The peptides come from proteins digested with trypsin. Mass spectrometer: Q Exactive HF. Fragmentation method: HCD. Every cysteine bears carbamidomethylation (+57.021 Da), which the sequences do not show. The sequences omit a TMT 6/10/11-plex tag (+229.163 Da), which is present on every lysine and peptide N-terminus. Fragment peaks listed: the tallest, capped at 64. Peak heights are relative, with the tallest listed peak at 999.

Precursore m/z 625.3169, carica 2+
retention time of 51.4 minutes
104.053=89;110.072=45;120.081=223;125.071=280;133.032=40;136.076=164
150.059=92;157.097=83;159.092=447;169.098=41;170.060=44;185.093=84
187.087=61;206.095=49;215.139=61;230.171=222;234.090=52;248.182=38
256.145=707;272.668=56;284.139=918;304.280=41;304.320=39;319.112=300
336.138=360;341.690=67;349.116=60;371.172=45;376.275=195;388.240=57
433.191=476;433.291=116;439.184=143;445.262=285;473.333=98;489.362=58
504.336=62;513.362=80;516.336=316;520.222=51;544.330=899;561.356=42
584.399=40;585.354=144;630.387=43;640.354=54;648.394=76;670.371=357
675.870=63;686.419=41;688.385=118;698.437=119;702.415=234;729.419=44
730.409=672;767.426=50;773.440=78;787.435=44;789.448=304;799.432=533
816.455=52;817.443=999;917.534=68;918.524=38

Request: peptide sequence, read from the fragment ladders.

The precursor ion at m/z 625.3169 carries charge 2+, so its neutral mass is 1248.619 Da.

y ladder, starting at 19.018 for water plus a proton, read from the C-terminus:
y1 150.059: +131.041 = M
y2 336.138: +186.079 = W
y3 433.191: +97.053 = P
y4 520.222: +87.031 = S
From the last y ion to the whole peptide (MH+): 729.40 = unidentified residues

Beginning at a proton (1.007), read the b ions from the N-terminus:
b2 388.240: +387.233 = a gap (could be A + S, or G + T, after taking off the terminal +229.16, in either order)
b3 445.262: +57.022 = G
b4 544.330: +99.068 = V
b5 730.409: +186.079 = W
b6 817.443: +87.034 = S
From the last b ion to the whole peptide (MH+ - H2O): 414.17 = unidentified residues

Partial sequence: [gap 387.233]GVWSPWM.

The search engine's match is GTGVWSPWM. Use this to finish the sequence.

- [TMT6plex]-GT: calculated 387.232, observed 387.233
The whole peptide comes to 1248.616 Da, against 1248.619 measured.

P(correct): 99%
Peaks accounted for: immonium M = 104.053, y1 = 150.059, int(GV) = 157.097, immonium W = 159.092, int(SP) = 185.093, cleaved tag = 230.171, int(PW-28) = 256.145, int(PW) = 284.139, y2 = 336.138, int(WSP) = 371.172, b2 = 388.240, y3 = 433.191, b3 = 445.262, a4 = 516.336, y4 = 520.222, b4 = 544.330, a5 = 702.415, b5 = 730.409, a6 = 789.448, b6-18 = 799.432, b6 = 817.443